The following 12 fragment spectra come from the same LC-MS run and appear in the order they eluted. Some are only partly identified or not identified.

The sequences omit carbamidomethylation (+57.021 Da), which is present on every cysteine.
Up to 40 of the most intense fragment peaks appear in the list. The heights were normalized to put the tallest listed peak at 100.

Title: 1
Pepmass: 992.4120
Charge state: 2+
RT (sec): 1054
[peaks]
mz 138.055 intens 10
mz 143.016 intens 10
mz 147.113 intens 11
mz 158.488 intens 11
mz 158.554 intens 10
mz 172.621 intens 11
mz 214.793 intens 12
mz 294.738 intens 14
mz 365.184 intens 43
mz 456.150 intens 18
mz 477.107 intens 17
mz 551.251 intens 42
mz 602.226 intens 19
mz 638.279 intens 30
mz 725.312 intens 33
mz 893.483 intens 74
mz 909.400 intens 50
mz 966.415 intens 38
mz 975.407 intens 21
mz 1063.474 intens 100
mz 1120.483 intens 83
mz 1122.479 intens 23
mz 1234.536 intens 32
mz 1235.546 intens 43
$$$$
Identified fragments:
  147.113 y1
  365.184 y3
  551.251 y5
  638.279 y6
  725.312 y7
  909.400 y9
  966.415 y10
  1063.474 y11
  1120.483 y12
  1234.536 y13
  602.226 b6-H2O
  1235.546 y13 isotope
Candidate peptides:
  ASMSNEENGPGPSSSGESMK picked at isotope +1 - 99%
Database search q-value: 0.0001
Neutral mass: 1982.809 Da (M+1 peak)

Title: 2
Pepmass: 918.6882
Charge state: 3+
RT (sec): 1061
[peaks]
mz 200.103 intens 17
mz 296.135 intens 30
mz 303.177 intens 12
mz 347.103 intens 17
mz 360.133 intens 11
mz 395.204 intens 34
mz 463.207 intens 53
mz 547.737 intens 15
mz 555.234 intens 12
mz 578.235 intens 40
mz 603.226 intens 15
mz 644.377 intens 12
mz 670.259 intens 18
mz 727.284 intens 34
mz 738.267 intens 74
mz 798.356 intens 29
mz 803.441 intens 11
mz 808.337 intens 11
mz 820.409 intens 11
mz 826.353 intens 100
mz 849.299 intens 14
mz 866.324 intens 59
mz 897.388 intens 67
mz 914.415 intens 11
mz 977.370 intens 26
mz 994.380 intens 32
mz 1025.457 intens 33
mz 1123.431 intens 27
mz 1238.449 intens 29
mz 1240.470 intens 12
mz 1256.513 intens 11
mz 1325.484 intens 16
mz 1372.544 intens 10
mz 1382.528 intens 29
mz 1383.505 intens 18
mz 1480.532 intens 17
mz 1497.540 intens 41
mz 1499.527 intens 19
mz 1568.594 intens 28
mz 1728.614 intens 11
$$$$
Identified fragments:
  303.177 y2
  463.207 y3
  578.235 y4
  738.267 y5
  866.324 y6
  994.380 y7
  1123.431 y8
  1238.449 y9
  1325.484 y10
  1497.540 y12
  1728.614 y14
  296.135 b3
  395.204 b4
  555.234 b5
  670.259 b6
  727.284 b7
  826.353 b8
  897.388 b9
  1025.457 b10
  1256.513 b12
  849.299 y6-NH3
  808.337 b8-H2O
  798.356 a8
  200.103 int. AQ
  347.103 int. CAD
  360.133 int. AQC
Candidate peptides:
  ASHVCDGVAQCADGSDEQQCDCQR picked at isotope +1 - 99%
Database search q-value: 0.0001
Neutral mass: 2753.043 Da (M+1 peak)

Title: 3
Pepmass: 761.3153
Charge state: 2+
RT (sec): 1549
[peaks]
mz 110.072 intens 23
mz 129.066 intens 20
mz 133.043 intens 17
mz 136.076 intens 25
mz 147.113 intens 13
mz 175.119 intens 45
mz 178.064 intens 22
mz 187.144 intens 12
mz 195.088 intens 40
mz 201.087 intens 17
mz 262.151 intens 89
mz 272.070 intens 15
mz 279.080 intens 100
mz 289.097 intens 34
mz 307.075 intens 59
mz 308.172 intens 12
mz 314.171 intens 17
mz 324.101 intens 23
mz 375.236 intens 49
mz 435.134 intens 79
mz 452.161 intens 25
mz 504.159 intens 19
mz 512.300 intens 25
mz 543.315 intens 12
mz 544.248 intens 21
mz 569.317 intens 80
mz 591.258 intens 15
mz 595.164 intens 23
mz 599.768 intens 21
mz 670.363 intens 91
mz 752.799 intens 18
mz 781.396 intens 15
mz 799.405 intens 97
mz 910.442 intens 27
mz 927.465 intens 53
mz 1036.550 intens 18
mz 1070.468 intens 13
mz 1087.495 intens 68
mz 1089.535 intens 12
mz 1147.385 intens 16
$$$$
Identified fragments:
  175.119 y1
  262.151 y2
  375.236 y3
  569.317 y5
  670.363 y6
  799.405 y7
  927.465 y8
  1087.495 y9
  544.248 y9++
  599.768 y10++
  324.101 b2
  435.134 b3
  595.164 b4
  1147.385 b9
  781.396 y7-H2O
  910.442 y8-NH3
  1070.468 y9-NH3
  591.258 y10-NH3++
  133.043 a1
  752.799 precursor-NH3++
  195.088 int. GH
  272.070 int. Q[-17.0265]C
  289.097 int. CQ
  308.172 int. GHI
  110.072 immonium H
  136.076 immonium Y
Candidate peptides:
  CYQ[-17.0265]CQETGHISR - 75%
Neutral mass: 1520.616 Da

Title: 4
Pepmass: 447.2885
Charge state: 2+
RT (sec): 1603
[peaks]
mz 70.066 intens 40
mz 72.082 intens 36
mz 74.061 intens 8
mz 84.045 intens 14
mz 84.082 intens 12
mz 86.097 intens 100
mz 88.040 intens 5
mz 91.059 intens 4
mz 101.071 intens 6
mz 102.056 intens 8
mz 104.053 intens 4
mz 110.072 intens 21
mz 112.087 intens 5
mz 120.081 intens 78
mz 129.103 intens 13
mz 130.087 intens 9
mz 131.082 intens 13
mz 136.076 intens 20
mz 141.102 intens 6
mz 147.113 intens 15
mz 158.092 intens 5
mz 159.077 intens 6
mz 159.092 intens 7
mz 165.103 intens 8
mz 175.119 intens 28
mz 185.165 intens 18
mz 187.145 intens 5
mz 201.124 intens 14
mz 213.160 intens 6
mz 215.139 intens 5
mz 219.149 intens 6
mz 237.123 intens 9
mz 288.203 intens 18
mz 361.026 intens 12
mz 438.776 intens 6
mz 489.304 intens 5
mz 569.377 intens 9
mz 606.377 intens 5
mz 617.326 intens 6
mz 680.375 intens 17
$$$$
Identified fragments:
  175.119 y1
  288.203 y2
  569.377 y5
  606.377 b6
  158.092 y1-NH3
  141.102 a2
  438.776 precursor-NH3++
  70.066 immonium P
  86.097 immonium L/I
  112.087 immonium R-NH3
Candidate peptides:
  PARPIALR - 40%
  PARALLPR - 5%
Neutral mass: 892.562 Da

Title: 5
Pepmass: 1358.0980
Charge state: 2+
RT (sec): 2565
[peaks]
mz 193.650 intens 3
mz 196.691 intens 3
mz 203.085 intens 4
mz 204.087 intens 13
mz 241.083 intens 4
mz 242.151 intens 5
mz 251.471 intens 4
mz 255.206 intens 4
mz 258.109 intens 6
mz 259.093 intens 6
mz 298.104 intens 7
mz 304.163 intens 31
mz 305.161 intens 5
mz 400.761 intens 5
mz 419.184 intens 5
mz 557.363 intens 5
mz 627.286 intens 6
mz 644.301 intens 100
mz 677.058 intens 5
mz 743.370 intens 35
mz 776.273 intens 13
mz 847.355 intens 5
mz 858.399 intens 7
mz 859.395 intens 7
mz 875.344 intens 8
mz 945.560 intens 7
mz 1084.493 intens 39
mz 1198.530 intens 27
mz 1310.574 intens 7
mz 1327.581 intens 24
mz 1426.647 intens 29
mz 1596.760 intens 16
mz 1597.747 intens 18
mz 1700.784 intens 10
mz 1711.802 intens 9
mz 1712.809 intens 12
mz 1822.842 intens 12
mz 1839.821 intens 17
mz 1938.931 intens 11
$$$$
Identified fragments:
  304.163 y2
  419.184 y3
  644.301 y5
  743.370 y6
  858.399 y7
  1084.493 y9
  1198.530 y10
  1327.581 y11
  1426.647 y12
  1596.760 y14
  1711.802 y15
  1839.821 y16
  1938.931 y17
  203.085 b2
  776.273 b7
  875.344 b8
  627.286 y5-NH3
  1310.574 y11-NH3
  1822.842 y16-NH3
  847.355 a8
  241.083 int. EE-H2O
  258.109 int. AEG
  259.093 int. EE
  859.395 y7 isotope
  1712.809 y15 isotope
Candidate peptides:
  MAEGEEEVQDGIVENPEDVPQDER picked at isotope +1 - 99%
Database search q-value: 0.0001
Neutral mass: 2714.181 Da (M+1 peak)

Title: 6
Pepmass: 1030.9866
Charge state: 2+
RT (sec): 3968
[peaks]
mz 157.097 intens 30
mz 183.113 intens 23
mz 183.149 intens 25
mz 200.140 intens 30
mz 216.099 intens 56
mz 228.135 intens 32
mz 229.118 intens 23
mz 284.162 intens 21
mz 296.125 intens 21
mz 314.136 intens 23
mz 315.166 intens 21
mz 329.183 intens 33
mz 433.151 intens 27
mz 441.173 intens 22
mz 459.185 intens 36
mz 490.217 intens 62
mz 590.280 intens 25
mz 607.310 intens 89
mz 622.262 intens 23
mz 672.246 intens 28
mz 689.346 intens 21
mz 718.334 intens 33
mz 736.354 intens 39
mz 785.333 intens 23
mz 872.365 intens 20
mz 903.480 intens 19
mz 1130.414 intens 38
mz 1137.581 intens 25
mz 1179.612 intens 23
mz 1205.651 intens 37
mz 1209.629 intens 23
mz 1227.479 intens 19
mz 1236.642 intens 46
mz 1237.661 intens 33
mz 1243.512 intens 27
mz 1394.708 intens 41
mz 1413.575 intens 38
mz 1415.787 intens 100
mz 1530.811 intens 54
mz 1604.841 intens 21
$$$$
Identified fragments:
  459.185 b5
  1130.414 b11
  1243.512 b12
  441.173 b5-H2O
  1413.575 b14-H2O
  216.099 a3
Candidate peptides:
  ADGQSPSENEDISTIVTNIA - 60%
Neutral mass: 2059.959 Da

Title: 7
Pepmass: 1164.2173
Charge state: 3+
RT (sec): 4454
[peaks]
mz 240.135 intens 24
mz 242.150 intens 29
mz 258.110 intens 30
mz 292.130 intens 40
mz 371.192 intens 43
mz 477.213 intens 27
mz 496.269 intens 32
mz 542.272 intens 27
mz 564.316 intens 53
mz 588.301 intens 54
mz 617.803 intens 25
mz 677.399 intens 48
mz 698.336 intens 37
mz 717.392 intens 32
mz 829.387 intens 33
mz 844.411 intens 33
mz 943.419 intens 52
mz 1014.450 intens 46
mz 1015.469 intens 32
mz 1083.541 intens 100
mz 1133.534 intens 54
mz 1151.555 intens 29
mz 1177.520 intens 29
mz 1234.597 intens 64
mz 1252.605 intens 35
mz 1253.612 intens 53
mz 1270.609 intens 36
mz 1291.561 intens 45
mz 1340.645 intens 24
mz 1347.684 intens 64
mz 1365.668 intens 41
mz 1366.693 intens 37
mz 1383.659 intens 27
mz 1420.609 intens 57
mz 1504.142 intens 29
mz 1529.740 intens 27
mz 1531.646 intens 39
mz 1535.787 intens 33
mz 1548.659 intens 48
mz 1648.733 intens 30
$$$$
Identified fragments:
  496.269 y4
  698.336 y6
  829.387 y7
  943.419 y8
  1014.450 y9
  1177.520 y10
  1291.561 y11
  1420.609 y12
  1548.659 y13
  564.316 b5
  677.399 b6
  1151.555 b10
  1252.605 b11
  1365.668 b12
  1531.646 y13-NH3
  1133.534 b10-H2O
  1234.597 b11-H2O
  617.803 b11-H2O++
  1347.684 b12-H2O
  258.110 int. QE
  292.130 int. YQ
  477.213 int. YQNA
  1253.612 b11 isotope
Candidate peptides:
  EIIHAISEEETIYQNAVQENYANMSDTTFK picked at isotope +2 - 85%
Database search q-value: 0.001
Neutral mass: 3489.630 Da (M+2 peak)

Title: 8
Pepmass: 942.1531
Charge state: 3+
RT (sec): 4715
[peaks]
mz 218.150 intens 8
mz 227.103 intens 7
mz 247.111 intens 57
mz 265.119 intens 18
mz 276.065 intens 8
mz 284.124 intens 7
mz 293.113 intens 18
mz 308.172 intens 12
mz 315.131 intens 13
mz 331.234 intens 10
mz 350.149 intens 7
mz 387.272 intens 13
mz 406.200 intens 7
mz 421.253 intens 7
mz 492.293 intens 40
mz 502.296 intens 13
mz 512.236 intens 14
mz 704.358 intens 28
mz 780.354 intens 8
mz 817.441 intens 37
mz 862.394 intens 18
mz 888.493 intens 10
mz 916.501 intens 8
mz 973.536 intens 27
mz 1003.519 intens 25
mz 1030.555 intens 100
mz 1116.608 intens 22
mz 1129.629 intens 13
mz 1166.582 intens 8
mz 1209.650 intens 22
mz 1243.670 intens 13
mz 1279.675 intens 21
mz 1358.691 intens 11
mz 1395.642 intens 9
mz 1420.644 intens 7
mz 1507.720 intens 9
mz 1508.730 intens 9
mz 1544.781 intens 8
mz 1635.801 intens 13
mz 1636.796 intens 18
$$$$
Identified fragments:
  387.272 y3
  502.296 y4
  704.358 y6
  817.441 y7
  916.501 y8
  973.536 y9
  1030.555 y10
  1129.629 y11
  1243.670 y12
  1358.691 y13
  1544.781 y14
  1166.582 y21++
  308.172 b3
  421.253 b4
  492.293 b5
  888.493 b9
  1003.519 b10
  1116.608 b11
  1279.675 b12
  227.103 int. PE
  284.124 int. PEG
  350.149 int. YW
  512.236 int. PEGID
Candidate peptides:
  LGHLAPEGIDIYWDNVGGVISDDVIR picked at isotope +1 - 99%
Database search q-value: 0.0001
Neutral mass: 2823.437 Da (M+1 peak)

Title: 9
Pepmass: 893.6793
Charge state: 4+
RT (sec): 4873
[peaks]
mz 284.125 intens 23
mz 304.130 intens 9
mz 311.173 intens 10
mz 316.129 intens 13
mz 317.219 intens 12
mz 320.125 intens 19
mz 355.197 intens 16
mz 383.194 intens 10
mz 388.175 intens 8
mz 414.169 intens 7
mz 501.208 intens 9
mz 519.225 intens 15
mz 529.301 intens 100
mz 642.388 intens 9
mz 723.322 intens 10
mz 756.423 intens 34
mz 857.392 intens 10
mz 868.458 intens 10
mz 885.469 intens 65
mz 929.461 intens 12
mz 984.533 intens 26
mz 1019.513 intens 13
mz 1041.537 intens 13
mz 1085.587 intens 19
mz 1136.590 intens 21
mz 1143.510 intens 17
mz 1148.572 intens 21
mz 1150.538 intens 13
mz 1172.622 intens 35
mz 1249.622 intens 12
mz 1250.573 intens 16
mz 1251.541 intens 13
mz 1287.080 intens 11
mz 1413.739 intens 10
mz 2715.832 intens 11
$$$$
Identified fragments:
  317.219 y3
  529.301 y5
  642.388 y6
  756.423 y7
  885.469 y8
  984.533 y9
  1085.587 y10
  1172.622 y11
  1413.739 y13
  723.322 b7
  1143.510 b21++
  868.458 y8-NH3
  304.130 b3-H2O
  519.225 b6-H2O
  284.125 int. PDA
  316.129 int. WE
  383.194 int. PDAV
Candidate peptides:
  SSFGSAWEALGDDATREETFQLSTVENIPDAVK picked at isotope +1 - 90%
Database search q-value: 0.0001
Neutral mass: 3570.688 Da (M+1 peak)

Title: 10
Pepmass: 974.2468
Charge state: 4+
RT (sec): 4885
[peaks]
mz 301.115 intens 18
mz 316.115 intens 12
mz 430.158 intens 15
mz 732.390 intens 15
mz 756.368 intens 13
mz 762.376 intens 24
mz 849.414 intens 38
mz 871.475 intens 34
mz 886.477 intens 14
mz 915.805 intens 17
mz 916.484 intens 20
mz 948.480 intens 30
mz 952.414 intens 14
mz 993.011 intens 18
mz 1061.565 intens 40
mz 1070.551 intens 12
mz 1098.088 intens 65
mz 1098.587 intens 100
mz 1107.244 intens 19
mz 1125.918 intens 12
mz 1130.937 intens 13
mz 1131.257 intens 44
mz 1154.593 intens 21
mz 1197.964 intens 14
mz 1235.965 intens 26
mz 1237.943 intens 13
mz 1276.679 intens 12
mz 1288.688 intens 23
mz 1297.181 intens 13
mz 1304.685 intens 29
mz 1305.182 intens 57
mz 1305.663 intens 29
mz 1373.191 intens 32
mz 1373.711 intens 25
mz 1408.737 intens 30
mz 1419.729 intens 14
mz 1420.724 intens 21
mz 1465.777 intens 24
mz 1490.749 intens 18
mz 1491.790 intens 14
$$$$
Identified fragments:
  871.475 y15++
  993.011 y17++
  1098.088 y19++
  732.390 y19+++
  1304.685 y23++
  1373.191 y24++
  915.805 y24+++
  1408.737 y25++
  1107.244 y29+++
  1130.937 y30+++
  1154.593 y31+++
  1235.965 y33+++
  301.115 b3
  430.158 b4
  316.115 int. ADE
  1098.587 y19++ isotope
  1305.182 y23++ isotope
Candidate peptides:
  NADEAANYLLAHGNEIPLQDAANPFRDDLLNQVLR picked at isotope +3 - 80%
  NADEAANYLLAHGN[+0.9840]EIPLQDAANPFRDDLLNQVLR picked at isotope +2 - 5%
Neutral mass: 3892.958 Da (M+3 peak)

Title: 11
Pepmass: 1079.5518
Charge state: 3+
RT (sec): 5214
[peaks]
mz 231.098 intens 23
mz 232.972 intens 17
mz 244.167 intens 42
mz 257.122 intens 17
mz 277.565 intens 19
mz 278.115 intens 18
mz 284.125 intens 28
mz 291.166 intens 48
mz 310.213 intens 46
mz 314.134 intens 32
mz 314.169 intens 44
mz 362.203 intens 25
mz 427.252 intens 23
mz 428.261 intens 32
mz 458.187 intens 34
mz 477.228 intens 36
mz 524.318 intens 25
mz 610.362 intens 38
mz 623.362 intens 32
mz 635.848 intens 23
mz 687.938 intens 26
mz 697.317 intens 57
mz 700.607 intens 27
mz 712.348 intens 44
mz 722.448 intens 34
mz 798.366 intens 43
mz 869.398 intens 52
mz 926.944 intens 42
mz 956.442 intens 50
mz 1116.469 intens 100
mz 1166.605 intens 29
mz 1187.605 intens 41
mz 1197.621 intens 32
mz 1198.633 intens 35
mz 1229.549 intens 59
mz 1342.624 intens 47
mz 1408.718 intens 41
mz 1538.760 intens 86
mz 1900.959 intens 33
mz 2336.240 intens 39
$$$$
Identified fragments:
  291.166 y3
  362.203 y4
  477.228 y5
  697.317 y7
  798.366 y8
  869.398 y9
  956.442 y10
  1116.469 y11
  1229.549 y12
  1342.624 y13
  1538.760 y15
  314.169 b3
  427.252 b4
  1197.621 b11
  712.348 y14-H2O++
  722.448 b7-H2O
  310.213 int. PVL
  314.134 int. PSE
  458.187 int. VDNE
  1198.633 b11 isotope
Candidate peptides:
  VVDILSIVDNEVSPSEPVLLCSATGYDASGK picked at isotope +2 - 85%
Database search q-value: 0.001
Neutral mass: 3235.634 Da (M+2 peak)

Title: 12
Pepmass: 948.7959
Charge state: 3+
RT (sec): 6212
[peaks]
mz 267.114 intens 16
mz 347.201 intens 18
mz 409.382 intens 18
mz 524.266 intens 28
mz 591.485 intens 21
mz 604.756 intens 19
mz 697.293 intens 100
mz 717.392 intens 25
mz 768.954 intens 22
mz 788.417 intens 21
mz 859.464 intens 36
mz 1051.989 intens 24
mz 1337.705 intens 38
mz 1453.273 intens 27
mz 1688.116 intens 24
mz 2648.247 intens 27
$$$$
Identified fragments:
  347.201 y3
  717.392 y7
  788.417 y8
  859.464 y9
  1337.705 y13
Candidate peptides:
  YPWTSEQNMANAILTTYAAAVAEATR picked at isotope +1 - 60%
Neutral mass: 2843.366 Da (M+1 peak)

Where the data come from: The digesting enzyme was trypsin. Fragmentation was carried out by HCD.